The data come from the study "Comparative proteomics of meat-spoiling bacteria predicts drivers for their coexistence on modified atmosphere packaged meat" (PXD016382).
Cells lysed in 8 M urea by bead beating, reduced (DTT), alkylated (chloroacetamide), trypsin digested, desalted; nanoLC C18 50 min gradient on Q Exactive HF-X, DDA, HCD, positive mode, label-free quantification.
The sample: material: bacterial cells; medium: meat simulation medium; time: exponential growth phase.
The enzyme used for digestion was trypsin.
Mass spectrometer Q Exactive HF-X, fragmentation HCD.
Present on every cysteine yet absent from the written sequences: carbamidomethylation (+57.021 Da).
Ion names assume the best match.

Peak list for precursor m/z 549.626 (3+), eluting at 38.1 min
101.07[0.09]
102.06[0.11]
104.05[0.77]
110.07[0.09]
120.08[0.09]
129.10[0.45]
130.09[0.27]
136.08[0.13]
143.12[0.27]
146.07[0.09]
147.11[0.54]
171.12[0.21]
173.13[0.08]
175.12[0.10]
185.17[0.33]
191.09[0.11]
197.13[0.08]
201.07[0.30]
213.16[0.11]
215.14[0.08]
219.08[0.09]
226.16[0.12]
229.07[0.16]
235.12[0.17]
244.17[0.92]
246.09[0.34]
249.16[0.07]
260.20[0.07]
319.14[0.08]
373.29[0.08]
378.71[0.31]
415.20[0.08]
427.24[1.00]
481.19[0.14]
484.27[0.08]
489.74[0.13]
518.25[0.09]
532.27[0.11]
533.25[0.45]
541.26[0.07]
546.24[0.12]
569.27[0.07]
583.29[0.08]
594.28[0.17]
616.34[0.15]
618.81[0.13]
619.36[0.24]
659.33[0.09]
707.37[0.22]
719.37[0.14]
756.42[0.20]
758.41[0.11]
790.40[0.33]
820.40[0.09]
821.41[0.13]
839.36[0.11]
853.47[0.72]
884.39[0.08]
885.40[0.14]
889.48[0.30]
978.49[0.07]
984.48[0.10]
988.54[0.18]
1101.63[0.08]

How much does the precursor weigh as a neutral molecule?
The neutral mass is 1645.856 Da, from (m/z − 1.00728) × 3.

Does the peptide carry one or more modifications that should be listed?
None.

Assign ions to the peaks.
y1: 147.11
y6: 719.37
y7: 790.40
y8: 889.48
y9: 988.54
y10: 1101.63
b2: 219.08
b5: 546.24
b6: 659.33
y1-H2O: 129.10
y1-NH3: 130.09
b2-H2O: 201.07
a2: 191.09
int SAQQ: 415.20
Q immonium: 101.07
E immonium: 102.06
M immonium: 104.05

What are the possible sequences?
1. MSAQQIVVADEEKAK [0.99]